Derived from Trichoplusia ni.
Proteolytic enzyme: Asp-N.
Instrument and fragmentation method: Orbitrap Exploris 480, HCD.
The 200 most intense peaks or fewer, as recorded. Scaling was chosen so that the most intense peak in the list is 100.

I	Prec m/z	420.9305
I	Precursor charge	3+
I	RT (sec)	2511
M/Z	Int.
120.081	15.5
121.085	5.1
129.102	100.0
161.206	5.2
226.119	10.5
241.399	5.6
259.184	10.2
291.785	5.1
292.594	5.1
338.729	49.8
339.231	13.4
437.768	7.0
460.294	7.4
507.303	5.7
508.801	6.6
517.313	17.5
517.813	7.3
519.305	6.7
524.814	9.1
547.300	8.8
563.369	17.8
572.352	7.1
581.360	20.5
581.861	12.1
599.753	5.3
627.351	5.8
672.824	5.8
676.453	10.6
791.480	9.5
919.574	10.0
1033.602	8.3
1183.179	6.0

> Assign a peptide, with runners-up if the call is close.
VKNKDIRKFL
Reliability: high, 99%
Alternatives: none found

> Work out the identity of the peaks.
immonium F = 120.081, y5²⁺ = 338.729, y5²⁺+i = 339.231, y7²⁺ = 460.294, y8-NH3²⁺ = 508.801, y8²⁺ = 517.313, y8²⁺+i = 517.813, y4 = 563.369, y9-H2O²⁺ = 572.352, y9²⁺ = 581.360, y9²⁺+i = 581.861, y5 = 676.453, y6 = 791.480, y7 = 919.574

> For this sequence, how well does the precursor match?
The calculated m/z comes out at 420.9311, for an error of -1.4 ppm.

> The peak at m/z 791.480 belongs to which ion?
It is y6 at m/z 791.480: the last 6 residues (DIRKFL), charge 1+.

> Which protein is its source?
Large ribosomal subunit protein uL6 (LOC113497792, A0A7E5VYY3), residues 165 to 174.